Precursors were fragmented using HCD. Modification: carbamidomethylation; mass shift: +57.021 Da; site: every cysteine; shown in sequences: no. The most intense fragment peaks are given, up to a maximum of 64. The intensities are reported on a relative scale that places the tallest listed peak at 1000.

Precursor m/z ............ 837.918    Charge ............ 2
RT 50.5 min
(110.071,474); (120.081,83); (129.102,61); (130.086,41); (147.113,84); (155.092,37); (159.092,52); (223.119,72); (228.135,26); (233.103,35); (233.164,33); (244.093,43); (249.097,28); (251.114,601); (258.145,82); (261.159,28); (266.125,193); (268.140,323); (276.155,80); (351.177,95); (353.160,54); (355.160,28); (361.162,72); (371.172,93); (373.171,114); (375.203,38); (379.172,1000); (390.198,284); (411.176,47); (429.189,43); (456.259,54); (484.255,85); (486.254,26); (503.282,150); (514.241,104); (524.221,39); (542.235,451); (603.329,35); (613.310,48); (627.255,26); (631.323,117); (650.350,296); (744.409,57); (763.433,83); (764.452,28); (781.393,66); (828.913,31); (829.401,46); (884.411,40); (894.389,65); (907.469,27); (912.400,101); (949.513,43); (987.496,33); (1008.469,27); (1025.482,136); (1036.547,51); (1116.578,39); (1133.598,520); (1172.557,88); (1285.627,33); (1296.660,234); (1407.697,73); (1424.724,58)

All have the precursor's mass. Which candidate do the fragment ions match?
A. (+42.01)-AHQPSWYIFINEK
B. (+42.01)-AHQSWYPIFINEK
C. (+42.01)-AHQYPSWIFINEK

Select C ((+42.01)-AHQYPSWIFINEK).

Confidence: 99%
Assigned peaks:
ion	m/z
immonium H	110.071
immonium F	120.081
y1-H2O+	129.102
y1-NH3+	130.086
y1+	147.113
immonium W	159.092
a2+	223.119
IN internal	228.135
b2-H2O+	233.103
IF-CO internal	233.164
NE internal	244.093
b2+	251.114
y2-H2O+	258.145
IF internal	261.159
HQ internal	266.125
y2+	276.155
a3+	351.177
PSW-H2O internal	353.160
b3-H2O+	361.162
PSW internal	371.172
y3-NH3+	373.171
FIN internal	375.203
b3+	379.172
y3+	390.198
HQY internal	429.189
PSWI internal	484.255
y4-NH3+	486.254
y4+	503.282
a4+	514.241
b4-H2O+	524.221
b4+	542.235
PSWIF internal	631.323
y5+	650.350
PSWIFI internal	744.409
y6+	763.433
y12++	781.393
precursor-H2O++	828.913
precursor-NH3++	829.401
b7-H2O+	894.389
b7+	912.400
y7+	949.513
b8+	1025.482
y8+	1036.547
y9-NH3+	1116.578
y9+	1133.598
b9+	1172.557
b10+	1285.627
y10+	1296.660
y11-NH3+	1407.697
y11+	1424.724